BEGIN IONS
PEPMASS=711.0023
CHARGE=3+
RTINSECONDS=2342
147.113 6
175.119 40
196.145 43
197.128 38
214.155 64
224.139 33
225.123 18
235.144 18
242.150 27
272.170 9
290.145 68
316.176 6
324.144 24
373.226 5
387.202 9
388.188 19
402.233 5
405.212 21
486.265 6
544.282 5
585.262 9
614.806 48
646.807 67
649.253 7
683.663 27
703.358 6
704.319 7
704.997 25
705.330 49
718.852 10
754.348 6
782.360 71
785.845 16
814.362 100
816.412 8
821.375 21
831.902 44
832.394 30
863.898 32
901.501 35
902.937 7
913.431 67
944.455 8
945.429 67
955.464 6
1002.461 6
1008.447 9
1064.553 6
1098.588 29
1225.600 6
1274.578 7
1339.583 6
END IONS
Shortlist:
1. QLYVGYDQRPYVPM[Oxidation]DDR | 0.99
Modified residues: oxidation on M14; Elemental formula: C94H139N25O30S; Calculated monoisotopic mass: 2129.9840 Da; Precursor mass error: +0.5 ppm; Share of listed intensity explained: 72%; Protein: Citrate synthase (gltA, Q0RUE9); Position in protein: 414-430; Taxon: Frankia alni; Residues the ladder does not order: Q1-L2, Q8-R9, P10-V12, P13-D15
Explained peaks: [(814.362, "y13++"), (782.360, "y13-CH4SO++"), (290.145, "y2"), (945.429, "y15++"), (913.431, "y15-CH4SO++"), (646.807, "y10++"), (214.155, "a2"), (705.330, "precursor-NH3+++"), (614.806, "y10-CH4SO++"), (175.119, "y1"), (197.128, "int(VP)"), (224.139, "b2-H2O"), (863.898, "y14++"), (242.150, "b2"), (704.997, "precursor-H2O+++"), (821.375, "b7-H2O"), (405.212, "b3"), (388.188, "b3-NH3"), (225.123, "b2-NH3"), (785.845, "y12++"), (585.262, "y5-CH4SO"), (387.202, "b3-H2O"), (1008.447, "y8"), (649.253, "y5"), (704.319, "y11++"), (486.265, "b4-H2O"), (544.282, "b5-NH3")]

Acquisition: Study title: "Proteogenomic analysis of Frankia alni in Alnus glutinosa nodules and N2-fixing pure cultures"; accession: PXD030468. organism=Frankia alni. Digestion was done with trypsin. The instrument in this experiment was Q Exactive HF.